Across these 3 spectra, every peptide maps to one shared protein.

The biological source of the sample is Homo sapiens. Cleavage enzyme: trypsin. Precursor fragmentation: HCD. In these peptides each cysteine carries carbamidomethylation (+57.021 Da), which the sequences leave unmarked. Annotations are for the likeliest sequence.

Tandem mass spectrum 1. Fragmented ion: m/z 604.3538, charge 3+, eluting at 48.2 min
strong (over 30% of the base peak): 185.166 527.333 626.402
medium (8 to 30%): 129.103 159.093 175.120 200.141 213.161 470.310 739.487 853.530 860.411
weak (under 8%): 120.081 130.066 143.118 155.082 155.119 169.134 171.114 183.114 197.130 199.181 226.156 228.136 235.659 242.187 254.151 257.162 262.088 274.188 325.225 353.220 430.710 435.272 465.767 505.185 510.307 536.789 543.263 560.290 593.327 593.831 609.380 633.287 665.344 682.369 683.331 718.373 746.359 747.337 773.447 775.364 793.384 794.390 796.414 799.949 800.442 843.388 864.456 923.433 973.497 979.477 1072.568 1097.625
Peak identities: 175.120 (y1+), 274.188 (y2+), 470.310 (y4+), 235.659 (y4++), 527.333 (y5+), 626.402 (y6+), 739.487 (y7+), 853.530 (y8+), 799.949 (y14++), 213.161 (b2+), 1072.568 (b9+), 536.789 (b9++), 593.327 (b10++), 257.162 (y2-NH3+), 510.307 (y5-NH3+), 609.380 (y6-NH3+), 185.166 (a2+), 155.082 (internal GP), 169.134 (internal PV-CO), 197.130 (internal PV), 200.141 (internal NL-CO), 228.136 (internal NL), 242.187 (internal IK), 254.151 (internal VGP), 262.088 (internal NM(ox)), 353.220 (internal VGPV), 159.093 (immonium W)
Hits:
* VIIKNM(ox)GWNLVGPVVR [99%]

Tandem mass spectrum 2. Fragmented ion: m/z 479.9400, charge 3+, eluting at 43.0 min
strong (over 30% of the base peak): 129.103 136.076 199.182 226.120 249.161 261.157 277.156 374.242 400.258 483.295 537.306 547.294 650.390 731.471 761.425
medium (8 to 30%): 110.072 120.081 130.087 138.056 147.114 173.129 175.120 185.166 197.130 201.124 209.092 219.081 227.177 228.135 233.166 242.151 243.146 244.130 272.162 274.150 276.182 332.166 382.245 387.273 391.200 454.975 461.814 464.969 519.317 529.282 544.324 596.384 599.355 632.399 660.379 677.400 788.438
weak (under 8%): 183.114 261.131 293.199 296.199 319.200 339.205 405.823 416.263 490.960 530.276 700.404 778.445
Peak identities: 147.114 (y1+), 261.157 (y2+), 374.242 (y3+), 537.306 (y4+), 650.390 (y5+), 778.445 (y6+), 400.258 (b4+), 547.294 (b5+), 274.150 (b5++), 660.379 (b6+), 788.438 (b7+), 129.103 (y1-H2O+), 130.087 (y1-NH3+), 243.146 (y2-H2O+), 244.130 (y2-NH3+), 761.425 (y6-NH3+), 382.245 (b4-H2O+), 483.295 (b5-CH4SO+), 529.282 (b5-H2O+), 596.384 (b6-CH4SO+), 173.129 (internal SL-CO), 183.114 (internal SL-H2O), 201.124 (internal SL), 219.081 (internal AM(ox)), 228.135 (internal IN), 242.151 (internal LQ), 249.161 (internal LY-CO), 261.131 (internal M(ox)L), 272.162 (internal SLA), 277.156 (internal LY), 332.166 (internal LAM(ox)), 391.200 (internal YIN), 136.076 (immonium Y)
Hits:
* KSLAM(ox)LQLYINK [90%]

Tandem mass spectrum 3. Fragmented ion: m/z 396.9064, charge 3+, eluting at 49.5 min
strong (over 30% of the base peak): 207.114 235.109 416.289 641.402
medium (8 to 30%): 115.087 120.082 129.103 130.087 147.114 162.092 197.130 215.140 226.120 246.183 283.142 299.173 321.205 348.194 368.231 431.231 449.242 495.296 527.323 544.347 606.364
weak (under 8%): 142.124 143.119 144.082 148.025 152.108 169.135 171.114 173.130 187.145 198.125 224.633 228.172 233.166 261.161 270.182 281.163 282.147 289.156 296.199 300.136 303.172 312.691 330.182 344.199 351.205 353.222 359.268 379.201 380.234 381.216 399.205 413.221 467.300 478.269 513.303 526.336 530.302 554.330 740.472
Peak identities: 147.114 (y1+), 246.183 (y2+), 359.268 (y3+), 416.289 (y4+), 544.347 (y5+), 641.402 (y6+), 321.205 (y6++), 740.472 (y7+), 235.109 (b2+), 348.194 (b3+), 449.242 (b4+), 129.103 (y1-H2O+), 130.087 (y1-NH3+), 228.172 (y2-H2O+), 527.323 (y5-NH3+), 312.691 (y6-NH3++), 330.182 (b3-H2O+), 431.231 (b4-H2O+), 530.302 (b5-H2O+), 207.114 (a2+), 143.119 (internal GL-CO), 169.135 (internal VP-CO), 171.114 (internal GL), 187.145 (internal LT-CO), 197.130 (internal VP), 198.125 (internal PQ-CO), 215.140 (internal LT), 226.120 (internal PQ), 233.166 (internal FL-CO), 261.161 (internal FL), 270.182 (internal GLV), 283.142 (internal PQG), 299.173 (internal QGL), 495.296 (internal PQGLV), 120.082 (immonium F)
Hits:
* SFLTVPQGLVK [99%]

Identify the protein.
Glomulin (GLMN, Q92990).

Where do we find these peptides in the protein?
VIIKNMGWNLVGPVVR (56-71), SFLTVPQGLVK (360-370), KSLAMLQLYINK (383-394).

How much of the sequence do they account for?
Out of 594 residues, 39; that is 7%.